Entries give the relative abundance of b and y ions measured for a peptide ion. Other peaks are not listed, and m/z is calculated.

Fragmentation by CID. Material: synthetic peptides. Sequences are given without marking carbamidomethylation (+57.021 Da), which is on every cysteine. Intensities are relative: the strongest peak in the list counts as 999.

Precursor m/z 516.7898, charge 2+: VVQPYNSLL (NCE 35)
- 199.1441: 97 [b2]
- 245.1860: 107 [y2]
- 327.2027: 543 [b3]
- 332.2180: 320 [y3]
- 424.2554: 39 [b4]
- 446.2609: 170 [y4]
- 587.3188: 268 [b5]
- 609.3243: 6 [y5]
- 701.3617: 597 [b6]
- 706.3770: 918 [y6]
- 788.3937: 288 [b7]
- 834.4356: 37 [y7]
- 901.4778: 999 [b8]
- 933.5040: 5 [y8]

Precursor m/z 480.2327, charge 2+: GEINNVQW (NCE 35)
- 187.0713: 41 [b2]
- 205.0972: 475 [y1]
- 300.1554: 577 [b3]
- 333.1557: 40 [y2]
- 414.1983: 137 [b4]
- 432.2242: 75 [y3]
- 546.2671: 149 [y4]
- 627.3097: 62 [b6]
- 660.3100: 999 [y5]
- 755.3682: 321 [b7]
- 773.3940: 33 [y6]

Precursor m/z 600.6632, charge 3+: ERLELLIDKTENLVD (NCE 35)
- 200.1212: 1 [b3^2]
- 233.1132: 25 [y2]
- 286.1510: 1 [b2]
- 321.1845: 1 [b5^2]
- 346.1973: 6 [y3]
- 377.7265: 11 [b6^2]
- 399.2350: 6 [b3]
- 409.7163: 1 [y7^2]
- 434.2686: 20 [b7^2]
- 460.2402: 18 [y4]
- 467.2298: 3 [y8^2]
- 491.7820: 7 [b8^2]
- 523.7719: 228 [y9^2]
- 528.2776: 4 [b4]
- 555.8295: 8 [b9^2]
- 580.3139: 3 [y10^2]
- 589.2828: 7 [y5]
- 606.3533: 2 [b10^2]
- 641.3617: 7 [b5]
- 670.8746: 90 [b11^2]
- 690.3304: 6 [y6]
- 701.3772: 7 [y12^2]
- 727.8961: 110 [b12^2]
- 754.4457: 22 [b6]
- 757.9193: 1 [y13^2]
- 784.4381: 999 [b13^2]
- 818.4254: 4 [y7]
- 833.9724: 240 [b14^2]
- 835.9698: 5 [y14^2]
- 867.5298: 11 [b7]
- 933.4524: 12 [y8]
- 982.5568: 4 [b8]
- 1046.5364: 3 [y9]
- 1159.6205: 1 [y10]

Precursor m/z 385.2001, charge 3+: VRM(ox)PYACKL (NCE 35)
- 132.1019: 19 [y1]
- 202.1097: 44 [b3^2]
- 210.6174: 7 [y3^2]
- 246.1360: 41 [y4^2]
- 250.6361: 67 [b4^2]
- 256.1768: 38 [b2]
- 260.1969: 20 [y2]
- 327.6676: 5 [y5^2]
- 332.1678: 315 [b5^2]
- 367.6863: 308 [b6^2]
- 376.1940: 135 [y6^2]
- 403.2122: 125 [b3]
- 420.2275: 270 [y3]
- 447.7017: 7 [b7^2]
- 449.7117: 46 [y7^2]
- 491.2646: 999 [y4]
- 500.2650: 8 [b4]
- 511.7491: 73 [b8^2]
- 527.7623: 85 [y8^2]
- 654.3279: 24 [y5]
- 663.3283: 21 [b5]
- 734.3654: 7 [b6]
- 751.3807: 22 [y6]
- 894.3961: 12 [b7]

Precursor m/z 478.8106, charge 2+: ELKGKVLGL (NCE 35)
- 189.1234: 204 [y2]
- 243.1339: 54 [b2]
- 265.1891: 4 [y5^2]
- 302.2074: 120 [y3]
- 328.2105: 9 [b6^2]
- 357.7473: 526 [y7^2]
- 371.2289: 33 [b3]
- 384.7525: 15 [b7^2]
- 401.2758: 46 [y4]
- 413.2633: 376 [b8^2]
- 414.2893: 999 [y8^2]
- 428.2504: 39 [b4]
- 529.3708: 44 [y5]
- 556.3453: 22 [b5]
- 586.3923: 691 [y6]
- 655.4138: 57 [b6]
- 714.4872: 267 [y7]
- 768.4978: 65 [b7]
- 825.5193: 85 [b8]
- 827.5713: 5 [y8]

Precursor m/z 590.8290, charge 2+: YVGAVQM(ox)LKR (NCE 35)
- 175.1190: 48 [y1]
- 263.1390: 123 [b2]
- 303.2139: 50 [y2]
- 320.1605: 102 [b3]
- 346.1996: 39 [y5^2]
- 391.1976: 130 [b4]
- 395.7338: 26 [y6^2]
- 416.2980: 52 [y3]
- 431.2524: 68 [y7^2]
- 459.7631: 999 [y8^2]
- 490.2660: 180 [b5]
- 509.2973: 210 [y9^2]
- 563.3334: 105 [y4]
- 618.3246: 19 [b6]
- 691.3920: 368 [y5]
- 765.3600: 16 [b7]
- 790.4604: 302 [y6]
- 861.4975: 72 [y7]
- 878.4440: 73 [b8]
- 918.5189: 744 [y8]
- 1006.5390: 98 [b9]
- 1017.5873: 17 [y9]

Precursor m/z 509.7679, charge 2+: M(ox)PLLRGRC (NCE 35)
- 179.0485: 61 [y1]
- 245.0954: 53 [b2]
- 314.1860: 33 [b5^2]
- 331.1818: 33 [y5^2]
- 335.1496: 28 [y2]
- 342.6967: 8 [b6^2]
- 358.1795: 128 [b3]
- 387.7238: 332 [y6^2]
- 392.1711: 229 [y3]
- 420.7473: 999 [b7^2]
- 436.2502: 308 [y7^2]
- 548.2722: 22 [y4]
- 627.3647: 65 [b5]
- 661.3563: 28 [y5]
- 684.3862: 18 [b6]
- 774.4403: 36 [y6]
- 871.4930: 60 [y7]

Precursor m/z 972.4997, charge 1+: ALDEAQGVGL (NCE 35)
- 300.1554: 5 [b3]
- 345.2133: 1 [y4]
- 429.1980: 13 [b4]
- 473.2718: 42 [y5]
- 500.2351: 27 [b5]
- 544.3090: 34 [y6]
- 628.2937: 110 [b6]
- 673.3515: 42 [y7]
- 685.3151: 62 [b7]
- 784.3835: 999 [b8]
- 788.3785: 10 [y8]
- 841.4050: 192 [b9]